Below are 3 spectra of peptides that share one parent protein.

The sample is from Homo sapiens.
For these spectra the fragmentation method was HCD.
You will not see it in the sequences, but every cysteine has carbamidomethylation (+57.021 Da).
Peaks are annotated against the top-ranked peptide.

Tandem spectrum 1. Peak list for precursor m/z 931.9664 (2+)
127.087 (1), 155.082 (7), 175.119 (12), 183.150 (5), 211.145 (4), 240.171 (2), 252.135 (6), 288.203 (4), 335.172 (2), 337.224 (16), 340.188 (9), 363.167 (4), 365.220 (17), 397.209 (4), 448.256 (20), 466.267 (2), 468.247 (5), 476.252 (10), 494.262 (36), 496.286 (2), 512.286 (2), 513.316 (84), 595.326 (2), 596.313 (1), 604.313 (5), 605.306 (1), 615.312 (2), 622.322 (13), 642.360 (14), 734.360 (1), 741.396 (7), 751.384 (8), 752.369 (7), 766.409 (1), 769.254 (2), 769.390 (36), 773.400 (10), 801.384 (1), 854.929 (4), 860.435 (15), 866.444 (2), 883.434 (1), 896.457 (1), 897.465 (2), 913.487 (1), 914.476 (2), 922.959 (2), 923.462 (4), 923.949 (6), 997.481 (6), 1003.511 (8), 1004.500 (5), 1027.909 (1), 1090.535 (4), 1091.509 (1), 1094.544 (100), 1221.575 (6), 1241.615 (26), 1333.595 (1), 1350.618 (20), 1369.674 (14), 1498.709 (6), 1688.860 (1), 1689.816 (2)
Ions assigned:
175.119,y1
288.203,y2
513.316,y4
642.360,y5
773.400,y6
860.435,y7
1094.544,y9
1241.615,y10
1369.674,y11
1498.709,y12
854.929,y14²⁺
883.434,y15²⁺
155.082,b2
252.135,b3
365.220,b4
494.262,b5
622.322,b6
769.390,b7
866.444,b8
1003.511,b9
1090.535,b10
1221.575,b11
1350.618,b12
496.286,y4-NH3
476.252,b5-H2O
604.313,b6-H2O
751.384,b7-H2O
752.369,b7-NH3
1333.595,b12-NH3
127.087,a2
337.224,a4
466.267,a5
741.396,a7
922.959,prec-H2O²⁺
923.462,prec-NH3²⁺
183.150,int PL-CO
211.145,int PL
340.188,int PLE
397.209,int GPLE
468.247,int PLEQ
615.312,int PLEQF
Peptide: PGPLEQFPHSMEPQLR (confidence 99%)

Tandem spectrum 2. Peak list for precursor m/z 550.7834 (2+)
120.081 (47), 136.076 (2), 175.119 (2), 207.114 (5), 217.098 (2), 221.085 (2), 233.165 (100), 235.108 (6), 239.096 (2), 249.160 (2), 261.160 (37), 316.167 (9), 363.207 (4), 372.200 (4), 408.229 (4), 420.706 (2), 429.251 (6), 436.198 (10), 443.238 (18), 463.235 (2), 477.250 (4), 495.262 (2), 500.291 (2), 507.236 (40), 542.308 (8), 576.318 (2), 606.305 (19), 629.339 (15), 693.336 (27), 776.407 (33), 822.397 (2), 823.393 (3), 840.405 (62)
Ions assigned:
175.119,y1
436.198,y3
507.236,y4
606.305,y5
693.336,y6
840.405,y7
420.706,y7²⁺
477.250,y8²⁺
261.160,b2
408.229,b3
495.262,b4
372.200,y3-CH4SO
443.238,y4-CH4SO
542.308,y5-CH4SO
629.339,y6-CH4SO
776.407,y7-CH4SO
822.397,y7-H2O
576.318,b5-H2O
233.165,a2
207.114,int FS-CO
217.098,int FS-H2O
235.108,int FS
120.081,immonium F
Peptide: FIFSVANM(ox)R (confidence 99%)

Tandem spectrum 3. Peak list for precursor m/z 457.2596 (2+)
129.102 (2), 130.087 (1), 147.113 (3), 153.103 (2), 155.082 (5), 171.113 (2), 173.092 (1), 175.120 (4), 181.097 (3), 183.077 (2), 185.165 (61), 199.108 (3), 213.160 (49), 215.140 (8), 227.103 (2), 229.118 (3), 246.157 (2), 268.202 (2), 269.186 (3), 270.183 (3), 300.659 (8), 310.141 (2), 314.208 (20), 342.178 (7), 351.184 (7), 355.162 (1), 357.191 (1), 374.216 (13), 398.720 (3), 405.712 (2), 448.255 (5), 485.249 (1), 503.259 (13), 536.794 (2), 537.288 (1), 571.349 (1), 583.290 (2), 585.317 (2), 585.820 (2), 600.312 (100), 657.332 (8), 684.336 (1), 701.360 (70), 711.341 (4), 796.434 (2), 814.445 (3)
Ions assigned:
175.120,y1
246.157,y2
374.216,y3
503.259,y4
600.312,y5
300.659,y5²⁺
701.360,y6
351.184,y6²⁺
814.445,y7
213.160,b2
314.208,b3
357.191,y3-NH3
485.249,y4-H2O
583.290,y5-NH3
684.336,y6-NH3
342.178,y6-H2O²⁺
796.434,y7-H2O
398.720,y7-H2O²⁺
185.165,a2
448.255,prec-H2O²⁺
171.113,int TP-CO
181.097,int TP-H2O
199.108,int TP
215.140,int LT
227.103,int PE
355.162,int PEQ
Peptide: VLTPEQAR (confidence 99%)

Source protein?
mRNA turnover protein 4 homolog (MRTO4, Q9UKD2).

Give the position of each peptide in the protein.
FIFSVANMR (41-49), PGPLEQFPHSMEPQLR (139-154), VLTPEQAR (181-188).

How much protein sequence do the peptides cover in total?
Out of 239 residues, 33; that is 14%.